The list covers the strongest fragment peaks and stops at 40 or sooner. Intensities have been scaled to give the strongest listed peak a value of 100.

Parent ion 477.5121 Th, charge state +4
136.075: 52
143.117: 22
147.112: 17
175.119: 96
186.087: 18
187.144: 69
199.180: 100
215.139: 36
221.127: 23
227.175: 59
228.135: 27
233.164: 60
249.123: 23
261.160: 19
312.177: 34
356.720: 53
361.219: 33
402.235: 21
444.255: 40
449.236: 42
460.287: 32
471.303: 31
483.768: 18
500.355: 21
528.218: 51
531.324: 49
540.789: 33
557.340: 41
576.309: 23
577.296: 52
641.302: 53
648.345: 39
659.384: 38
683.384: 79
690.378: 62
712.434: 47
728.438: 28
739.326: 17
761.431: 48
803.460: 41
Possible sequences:
- LLLNNSTANYLLQHHR | 99%
Modifications: none
Molecular formula: C84H135N27O24
Precursor error: +1.0 ppm
Intensity explained: 38%
Bonds covered: 10 of 15
Organism: Toxoplasma gondii
Measured neutral mass: 1906.019 Da
Order not fixed by the main ion series: L3-T7
Ions assigned: y1 175.119, y2 312.177, y3 449.236, y4 577.296, y5 690.378, y6 803.460, y6²⁺ 402.235, y7²⁺ 483.768, y8²⁺ 540.789, y9²⁺ 576.309, b2 227.175, a2 199.180, Imm-Y 136.075

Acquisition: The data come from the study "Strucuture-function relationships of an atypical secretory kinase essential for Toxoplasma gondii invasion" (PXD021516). The sample was sourced from Toxoplasma gondii GT1. Protease for the digest: trypsin. Recorded on Q Exactive Plus.